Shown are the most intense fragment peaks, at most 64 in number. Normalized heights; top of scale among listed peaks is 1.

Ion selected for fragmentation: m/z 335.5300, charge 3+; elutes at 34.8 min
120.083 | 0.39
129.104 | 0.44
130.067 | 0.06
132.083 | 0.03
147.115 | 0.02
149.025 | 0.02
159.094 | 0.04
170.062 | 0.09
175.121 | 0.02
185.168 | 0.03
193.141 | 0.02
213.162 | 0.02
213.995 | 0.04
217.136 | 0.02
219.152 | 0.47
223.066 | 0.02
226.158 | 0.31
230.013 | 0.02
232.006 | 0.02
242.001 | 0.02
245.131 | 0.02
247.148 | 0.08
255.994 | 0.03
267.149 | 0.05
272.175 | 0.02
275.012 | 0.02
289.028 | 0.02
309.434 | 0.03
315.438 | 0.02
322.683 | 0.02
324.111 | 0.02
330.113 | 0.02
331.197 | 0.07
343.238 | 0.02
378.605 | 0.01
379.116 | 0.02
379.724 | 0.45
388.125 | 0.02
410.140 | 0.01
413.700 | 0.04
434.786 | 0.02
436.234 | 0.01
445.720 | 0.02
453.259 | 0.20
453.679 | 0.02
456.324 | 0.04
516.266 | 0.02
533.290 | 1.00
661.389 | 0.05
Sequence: VFPKPFNR - very strong
Mods: none; Formula: C49H73N13O10; Monoisotopic mass: 1003.5603 Da; Matched intensity: 72%; Bonds covered: 6 of 7; Protein: Poly(A)-specific ribonuclease PARN (PARN, O95453); Location: 92-99; Residues whose order the peaks leave open: F6-N7
Ion assignments:
120.083 | 0.39 "imm(F)"
129.104 | 0.44 "?"
130.067 | 0.06 "?"
132.083 | 0.03 "?"
147.115 | 0.02 "?"
149.025 | 0.02 "?"
159.094 | 0.04 "?"
170.062 | 0.09 "?"
175.121 | 0.02 "y1"
185.168 | 0.03 "?"
193.141 | 0.02 "?"
213.162 | 0.02 "?"
213.995 | 0.04 "?"
217.136 | 0.02 "FP-CO internal"
219.152 | 0.47 "a2"
223.066 | 0.02 "?"
226.158 | 0.31 "PK internal"
230.013 | 0.02 "?"
232.006 | 0.02 "?"
242.001 | 0.02 "?"
245.131 | 0.02 "FP internal"
247.148 | 0.08 "b2"
255.994 | 0.03 "?"
267.149 | 0.05 "y4++"
272.175 | 0.02 "?"
275.012 | 0.02 "?"
289.028 | 0.02 "?"
309.434 | 0.03 "?"
315.438 | 0.02 "?"
322.683 | 0.02 "y5-NH3++"
324.111 | 0.02 "?"
330.113 | 0.02 "?"
331.197 | 0.07 "y5++"
343.238 | 0.02 "?"
378.605 | 0.01 "?"
379.116 | 0.02 "?"
379.724 | 0.45 "y6++"
388.125 | 0.02 "?"
410.140 | 0.01 "?"
413.700 | 0.04 "?"
434.786 | 0.02 "?"
436.234 | 0.01 "y3"
445.720 | 0.02 "?"
453.259 | 0.20 "y7++"
453.679 | 0.02 "?"
456.324 | 0.04 "?"
516.266 | 0.02 "y4-NH3"
533.290 | 1.00 "y4"
661.389 | 0.05 "y5"

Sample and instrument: Sample from Homo sapiens. Fragmentation was carried out by HCD.